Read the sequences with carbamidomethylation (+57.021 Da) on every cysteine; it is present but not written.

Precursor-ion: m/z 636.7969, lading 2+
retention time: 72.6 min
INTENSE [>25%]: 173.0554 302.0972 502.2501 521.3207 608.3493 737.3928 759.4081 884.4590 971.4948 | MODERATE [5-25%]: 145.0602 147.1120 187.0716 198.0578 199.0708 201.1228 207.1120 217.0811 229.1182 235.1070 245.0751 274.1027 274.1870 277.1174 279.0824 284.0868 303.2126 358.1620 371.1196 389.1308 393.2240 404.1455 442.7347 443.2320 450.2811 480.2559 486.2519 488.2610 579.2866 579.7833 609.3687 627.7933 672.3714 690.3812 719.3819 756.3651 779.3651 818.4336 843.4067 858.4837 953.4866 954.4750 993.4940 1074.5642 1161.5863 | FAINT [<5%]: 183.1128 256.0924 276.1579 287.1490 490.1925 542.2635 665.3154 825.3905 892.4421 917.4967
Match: DGESFESAFRK [high, 99%]
PTMs: none; Monoisotopic mass: 1271.5782 Da; Mass error: +0.8 ppm; Share of listed intensity explained: 64%; Backbone bonds with an ion: 10 of 10; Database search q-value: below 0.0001; Source protein: Small ribosomal subunit protein bS21 (rpsU, Q6MR60)
Peaks accounted for: 145.0602 is a2, 147.1120 is y1, 173.0554 is b2, 187.0716 is int(GE), 199.0708 is int(ES-H2O), 207.1120 is int(SF-CO), 217.0811 is int(ES), 235.1070 is int(SF), 274.1027 is a3, 277.1174 is int(FE), 284.0868 is b3-H2O, 302.0972 is b3, 303.2126 is y2, 371.1196 is b4-H2O, 389.1308 is b4, 442.7347 is y7^2+, 450.2811 is y3, 486.2519 is y8^2+, 521.3207 is y4, 542.2635 is y9-NH3^2+, 579.2866 is y10^2+, 579.7833 is y10^2+ M+1, 608.3493 is y5, 627.7933 is precursor-H2O^2+, 719.3819 is y6-H2O, 737.3928 is y6, 884.4590 is y7, 953.4866 is y8-H2O, 954.4750 is y8-NH3, 971.4948 is y8

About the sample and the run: Experimental condition: organism: Bdellovibrio bacteriovorus; material: cells; extract: whole cell extract; method: Q Exactive, HCD, 120 min gradient. The enzyme used for digestion was trypsin. How were the ions fragmented? By HCD.